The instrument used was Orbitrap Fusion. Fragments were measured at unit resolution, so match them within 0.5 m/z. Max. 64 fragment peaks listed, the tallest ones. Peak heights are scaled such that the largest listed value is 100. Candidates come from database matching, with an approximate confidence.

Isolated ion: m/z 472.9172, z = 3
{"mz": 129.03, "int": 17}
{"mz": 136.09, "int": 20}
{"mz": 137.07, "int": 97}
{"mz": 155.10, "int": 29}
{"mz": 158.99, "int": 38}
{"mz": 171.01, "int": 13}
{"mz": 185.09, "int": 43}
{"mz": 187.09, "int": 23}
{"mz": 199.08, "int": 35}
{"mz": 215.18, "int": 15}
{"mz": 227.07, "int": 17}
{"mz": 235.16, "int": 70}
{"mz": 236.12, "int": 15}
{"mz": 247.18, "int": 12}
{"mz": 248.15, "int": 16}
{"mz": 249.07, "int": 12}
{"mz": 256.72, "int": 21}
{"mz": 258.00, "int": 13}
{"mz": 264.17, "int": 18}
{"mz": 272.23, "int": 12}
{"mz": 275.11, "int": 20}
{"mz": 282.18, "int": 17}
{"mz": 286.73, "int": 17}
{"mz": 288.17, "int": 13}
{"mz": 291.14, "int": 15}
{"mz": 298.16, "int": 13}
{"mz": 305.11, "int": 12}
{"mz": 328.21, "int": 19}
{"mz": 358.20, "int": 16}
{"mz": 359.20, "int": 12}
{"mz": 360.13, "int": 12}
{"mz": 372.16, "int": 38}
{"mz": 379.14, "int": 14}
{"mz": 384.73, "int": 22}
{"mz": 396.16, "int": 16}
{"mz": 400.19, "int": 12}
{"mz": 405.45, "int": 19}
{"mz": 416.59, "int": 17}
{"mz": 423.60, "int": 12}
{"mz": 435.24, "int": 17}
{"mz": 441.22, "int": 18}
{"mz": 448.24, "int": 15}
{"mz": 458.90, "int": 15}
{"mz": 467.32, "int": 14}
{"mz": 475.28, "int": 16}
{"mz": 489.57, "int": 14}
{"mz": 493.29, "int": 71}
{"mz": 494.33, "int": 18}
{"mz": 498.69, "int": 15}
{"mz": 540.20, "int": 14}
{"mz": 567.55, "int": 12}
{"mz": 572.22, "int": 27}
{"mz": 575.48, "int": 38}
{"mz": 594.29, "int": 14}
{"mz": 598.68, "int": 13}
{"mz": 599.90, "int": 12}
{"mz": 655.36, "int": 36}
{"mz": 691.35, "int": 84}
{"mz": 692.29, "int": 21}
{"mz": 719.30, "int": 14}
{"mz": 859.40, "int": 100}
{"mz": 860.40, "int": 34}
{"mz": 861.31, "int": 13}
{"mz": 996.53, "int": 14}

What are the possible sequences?
VSPHHPAPTPNPR[+10.0083]
Conf.: 0.99

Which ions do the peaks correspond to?
158.99 [a2], 185.09 [y1], 187.09 [b2], 247.18 [y4^2+], 264.17 [y2-H2O], 282.18 [y2], 328.21 [b6^2+], 379.14 [y3-NH3 or b11^3+], 396.16 [y3], 475.28 [y4-H2O], 493.29 [y4], 494.33 [y4 isotope], 498.69 [y9^2+], 540.20 [b5-H2O], 567.55 [y10^2+], 594.29 [y5], 655.36 [b6], 691.35 [y6], 692.29 [y6 isotope], 859.40 [y8], 860.40 [y8 isotope], 996.53 [y9]

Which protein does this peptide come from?
Runt-related transcription factor 1 (RUNX1, Q01196), residues 211 to 223.

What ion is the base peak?
What appears at m/z 859.40 is y8, namely the last 8 residues (PAPTPNPR), charge 1+.

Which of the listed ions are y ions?
y1, y2, y3, y4, y5, y6, y8, y9 and y10.